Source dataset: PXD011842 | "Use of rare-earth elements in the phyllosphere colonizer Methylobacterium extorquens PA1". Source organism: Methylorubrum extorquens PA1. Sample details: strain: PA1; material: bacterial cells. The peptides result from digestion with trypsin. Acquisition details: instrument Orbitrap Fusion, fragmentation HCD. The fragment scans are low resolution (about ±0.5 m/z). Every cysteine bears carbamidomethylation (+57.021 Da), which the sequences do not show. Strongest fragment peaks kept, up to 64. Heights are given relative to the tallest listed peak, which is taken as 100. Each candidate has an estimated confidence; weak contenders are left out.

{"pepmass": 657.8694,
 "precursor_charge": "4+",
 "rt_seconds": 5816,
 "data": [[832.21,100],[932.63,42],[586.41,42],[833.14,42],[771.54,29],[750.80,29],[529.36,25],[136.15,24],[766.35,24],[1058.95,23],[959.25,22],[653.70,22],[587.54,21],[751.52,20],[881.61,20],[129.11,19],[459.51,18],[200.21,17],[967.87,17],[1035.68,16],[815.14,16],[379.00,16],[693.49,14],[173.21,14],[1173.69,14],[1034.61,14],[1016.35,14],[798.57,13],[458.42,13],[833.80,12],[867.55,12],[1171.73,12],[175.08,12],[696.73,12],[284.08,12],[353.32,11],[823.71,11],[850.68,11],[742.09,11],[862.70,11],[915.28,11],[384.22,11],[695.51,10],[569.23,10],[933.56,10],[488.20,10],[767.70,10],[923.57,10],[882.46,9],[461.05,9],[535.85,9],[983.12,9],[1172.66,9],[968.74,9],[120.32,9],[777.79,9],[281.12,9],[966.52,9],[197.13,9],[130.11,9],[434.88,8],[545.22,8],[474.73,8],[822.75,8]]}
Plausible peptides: {"AKVPVSLATVYNTLHQFTEAGLLR": "almost certain, 99%"}
Chemical formula: C120H194N32O34 | Error: +1.9 ppm | Explained intensity: 42% | Bonds covered: 12 of 23 | Measured neutral mass: 2627.448 Da
Annotation: 136.15 imm(Y), 175.08 y1, 200.21 b2, 281.12 b3-H2O, 384.22 y3-NH3 or b8++, 458.42 y4, 529.36 y5, 586.41 y10++, 653.70 p-H2O++++, 693.49 y12++, 695.51 b7, 750.80 y13++, 766.35 b8, 832.21 y14++, 867.55 b9, 881.61 y15++, 966.52 b10, 967.87 y17++, 1034.61 y9, 1171.73 y10, 1172.66 y10 13C